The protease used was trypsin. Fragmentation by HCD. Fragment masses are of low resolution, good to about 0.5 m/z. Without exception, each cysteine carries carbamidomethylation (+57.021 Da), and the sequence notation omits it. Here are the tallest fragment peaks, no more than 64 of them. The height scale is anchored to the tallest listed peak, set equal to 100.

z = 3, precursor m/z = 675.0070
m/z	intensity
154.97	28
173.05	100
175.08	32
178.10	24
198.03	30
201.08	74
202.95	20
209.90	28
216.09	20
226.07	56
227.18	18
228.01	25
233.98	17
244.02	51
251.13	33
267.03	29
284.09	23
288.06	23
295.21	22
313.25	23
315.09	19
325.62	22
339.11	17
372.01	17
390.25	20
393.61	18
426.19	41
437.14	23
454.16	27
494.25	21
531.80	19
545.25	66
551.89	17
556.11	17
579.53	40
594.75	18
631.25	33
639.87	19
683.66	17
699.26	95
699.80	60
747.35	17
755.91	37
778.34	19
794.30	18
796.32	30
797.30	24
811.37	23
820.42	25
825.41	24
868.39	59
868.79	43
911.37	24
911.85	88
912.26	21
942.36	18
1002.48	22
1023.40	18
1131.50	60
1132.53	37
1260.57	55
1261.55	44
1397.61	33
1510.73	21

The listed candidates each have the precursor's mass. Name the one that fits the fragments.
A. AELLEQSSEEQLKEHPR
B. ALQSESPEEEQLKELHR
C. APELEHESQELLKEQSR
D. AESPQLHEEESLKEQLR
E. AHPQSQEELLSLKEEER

D, peptide AESPQLHEEESLKEQLR.

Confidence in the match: very strong
Labelled peaks: 173.05: a2 | 175.08: y1 | 201.08: b2 | 288.06: b3 or y2 | 393.61: y6^2+ | 545.25: y4 | 579.53: y14^3+ or b15^3+ | 631.25: y10^2+ | 699.26: y11^2+ | 747.35: y12-NH3^2+ or y12-H2O^2+ | 755.91: y12^2+ | 811.37: y13-NH3^2+ or y13-H2O^2+ | 820.42: y13^2+ | 868.39: y14^2+ or b15^2+ | 911.85: y15^2+ | 1002.48: y8 | 1131.50: y9 | 1132.53: y9 iso1 | 1260.57: y10 | 1261.55: y10 iso1 | 1397.61: y11 | 1510.73: y12